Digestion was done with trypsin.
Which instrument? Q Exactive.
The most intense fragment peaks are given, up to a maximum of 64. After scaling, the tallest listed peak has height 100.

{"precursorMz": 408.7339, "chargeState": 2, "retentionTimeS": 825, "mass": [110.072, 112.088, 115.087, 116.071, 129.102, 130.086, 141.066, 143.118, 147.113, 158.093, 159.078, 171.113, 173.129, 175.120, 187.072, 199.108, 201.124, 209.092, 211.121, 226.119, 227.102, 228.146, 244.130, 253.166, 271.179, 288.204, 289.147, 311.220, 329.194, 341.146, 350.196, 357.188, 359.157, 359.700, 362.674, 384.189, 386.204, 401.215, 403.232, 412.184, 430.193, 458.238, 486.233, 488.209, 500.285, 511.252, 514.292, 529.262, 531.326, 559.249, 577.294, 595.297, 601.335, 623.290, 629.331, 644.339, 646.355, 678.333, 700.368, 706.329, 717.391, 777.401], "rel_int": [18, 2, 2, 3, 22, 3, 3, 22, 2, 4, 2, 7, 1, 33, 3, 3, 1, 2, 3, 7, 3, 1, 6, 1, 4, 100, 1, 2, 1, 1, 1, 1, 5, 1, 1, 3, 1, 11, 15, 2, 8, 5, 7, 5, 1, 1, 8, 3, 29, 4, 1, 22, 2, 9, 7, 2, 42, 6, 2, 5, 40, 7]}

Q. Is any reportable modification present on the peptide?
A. No, none.

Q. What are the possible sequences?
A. VADKDIR
Reliability: 99%

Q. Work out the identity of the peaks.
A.
R-NH3 immonium	112.088
a2	143.118
y1-NH3	158.093
internal AD-CO	159.078
b2	171.113
y1	175.120
internal AD	187.072
b4-NH3++	199.108
internal DK	244.130
y2-NH3	271.179
y2	288.204
y6-H2O++	350.196
internal DKD	359.157
y3-NH3	386.204
y3	403.232
internal ADKD	430.193
b5-H2O	511.252
b5	529.262
y4	531.326
y5-NH3	629.331
y5	646.355
y6-NH3	700.368
y6	717.391